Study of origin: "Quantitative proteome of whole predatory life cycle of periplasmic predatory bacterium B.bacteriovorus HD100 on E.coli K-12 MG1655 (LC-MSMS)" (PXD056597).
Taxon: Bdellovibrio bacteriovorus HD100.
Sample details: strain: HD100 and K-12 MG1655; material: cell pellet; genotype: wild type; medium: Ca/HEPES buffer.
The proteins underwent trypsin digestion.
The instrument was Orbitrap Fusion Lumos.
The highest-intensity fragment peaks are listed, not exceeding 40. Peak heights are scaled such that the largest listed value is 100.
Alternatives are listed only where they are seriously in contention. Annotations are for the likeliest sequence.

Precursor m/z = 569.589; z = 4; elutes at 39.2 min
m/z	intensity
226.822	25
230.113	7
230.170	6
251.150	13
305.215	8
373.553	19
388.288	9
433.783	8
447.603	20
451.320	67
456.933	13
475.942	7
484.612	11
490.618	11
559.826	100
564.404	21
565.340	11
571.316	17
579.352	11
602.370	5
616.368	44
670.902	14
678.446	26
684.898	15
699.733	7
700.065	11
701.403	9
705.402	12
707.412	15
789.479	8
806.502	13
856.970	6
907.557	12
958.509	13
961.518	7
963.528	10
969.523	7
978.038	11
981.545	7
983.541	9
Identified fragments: y1 = 451.32, y2 = 564.40, y3 = 678.45, y4 = 806.50, y5 = 907.56, y7²⁺ = 579.35, b2²⁺ = 433.78, b4²⁺ = 559.83, b4³⁺ = 373.55, b5²⁺ = 616.37, b6²⁺ = 684.90, b6³⁺ = 456.93, b7³⁺ = 490.62, b9³⁺ = 571.32, y4-NH3 = 789.48, int. TQ = 230.11, int. LH = 251.15, intact tag = 305.22
Best candidate: [TMTpro]-EK[TMTpro]HDLHTQNIK[TMTpro] - confident
Mods: a TMTpro tag on the N-terminus, a TMTpro tag on K2 and a TMTpro tag on K11
Formula: C82[13C]21H170N22[15N]6O28
Intensity explained: 64%
Bonds covered: 8 of 10
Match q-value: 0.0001
Protein match: Signal transduction protein (Bd1971, Q6MLN6)
Location: 265-275
Order not shown by the fragments: E1-K2, H3-D4